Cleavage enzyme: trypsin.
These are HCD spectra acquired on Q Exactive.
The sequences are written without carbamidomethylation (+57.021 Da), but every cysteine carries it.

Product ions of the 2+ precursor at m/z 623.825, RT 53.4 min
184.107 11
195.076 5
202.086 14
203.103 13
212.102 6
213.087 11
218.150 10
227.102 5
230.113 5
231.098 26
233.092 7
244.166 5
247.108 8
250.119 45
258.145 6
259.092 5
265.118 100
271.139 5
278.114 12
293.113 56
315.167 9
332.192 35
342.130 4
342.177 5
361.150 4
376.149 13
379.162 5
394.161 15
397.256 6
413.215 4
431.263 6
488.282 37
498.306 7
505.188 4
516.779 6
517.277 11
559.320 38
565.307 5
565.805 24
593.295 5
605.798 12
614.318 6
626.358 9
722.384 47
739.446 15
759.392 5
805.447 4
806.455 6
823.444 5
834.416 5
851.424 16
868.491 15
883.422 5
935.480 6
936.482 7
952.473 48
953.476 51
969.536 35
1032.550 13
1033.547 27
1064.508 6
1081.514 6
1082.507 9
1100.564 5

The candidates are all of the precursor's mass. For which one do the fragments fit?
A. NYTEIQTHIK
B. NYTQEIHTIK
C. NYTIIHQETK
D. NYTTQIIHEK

A

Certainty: very strong
Peak annotations:
250.119 a2
969.536 y8
739.446 y6
868.491 y7
278.114 b2
626.358 y5
498.306 y4
397.256 y3
379.162 b3
361.150 b3-H2O